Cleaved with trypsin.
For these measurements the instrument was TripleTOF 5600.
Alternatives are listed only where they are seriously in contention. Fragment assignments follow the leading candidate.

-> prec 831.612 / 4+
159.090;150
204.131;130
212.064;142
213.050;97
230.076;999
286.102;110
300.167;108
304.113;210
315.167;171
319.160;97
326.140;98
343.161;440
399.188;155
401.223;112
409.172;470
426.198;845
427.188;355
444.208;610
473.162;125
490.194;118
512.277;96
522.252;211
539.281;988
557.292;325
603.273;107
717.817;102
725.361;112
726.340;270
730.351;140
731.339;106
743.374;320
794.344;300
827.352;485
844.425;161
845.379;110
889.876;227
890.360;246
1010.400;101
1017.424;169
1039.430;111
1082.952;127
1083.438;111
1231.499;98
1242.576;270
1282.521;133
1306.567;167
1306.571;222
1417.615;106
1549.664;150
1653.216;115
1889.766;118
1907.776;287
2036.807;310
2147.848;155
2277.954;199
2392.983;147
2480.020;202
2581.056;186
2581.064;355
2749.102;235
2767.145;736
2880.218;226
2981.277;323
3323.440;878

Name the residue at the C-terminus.
Lysine [K].

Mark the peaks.
159.09 = W immonium, 204.13 = y2+, 212.06 = b2-H2O+, 213.05 = b2-NH3+, 230.08 = b2+, 286.10 = int(TSD-H2O), 304.11 = int(TSD), 315.17 = a3+, 319.16 = y3+, 326.14 = b3-NH3+, 343.16 = b3+, 426.20 = b4-H2O+, 427.19 = b4-NH3+, 444.21 = b4+, 490.19 = int(WTSD), 539.28 = b5-H2O+, 557.29 = b5+, 717.82 = y13++, 725.36 = b6-H2O+, 726.34 = b6-NH3+, 730.35 = y7-CH4SO+, 743.37 = b6+, 794.34 = y7+, 827.35 = y23+++, 844.43 = b7+, 845.38 = y8-CH4SO+, 889.88 = y17++, 1010.40 = y19-NH3++, 1017.42 = y10-CH4SO+, 1082.95 = y20++, 1231.50 = y23-H2O++, 1242.58 = y12-CH4SO+, 1282.52 = y24-NH3++, 1306.57 = y12+, 1417.62 = y13-NH3+, 1549.66 = y14+, 1889.77 = y18-H2O+, 1907.78 = y18+, 2036.81 = y19+, 2147.85 = y20-NH3+, 2277.95 = y21+, 2392.98 = y22+, 2480.02 = y23+, 2581.06 = y24+, 2749.10 = y25-H2O+, 2767.15 = y25+, 2880.22 = y26+, 2981.28 = y27+, 3323.44 = parent+

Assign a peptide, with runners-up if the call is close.
DNLTLWTSDLQEEGGDDQPKGDDM(ox)RGDDGK
Confidence: 99%

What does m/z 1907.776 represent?
It is y18+ at m/z 1907.776: the last 18 residues (EGGDDQPKGDDMRGDDGK), charge 1+.

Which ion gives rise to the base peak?
m/z 230.076: b2+, the first 2 residues (DN), charge 1+.

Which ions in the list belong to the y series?
y2, y3, y7, y12, y13, y14, y17, y18, y19, y20, y21, y22, y23, y24, y25, y26 and y27.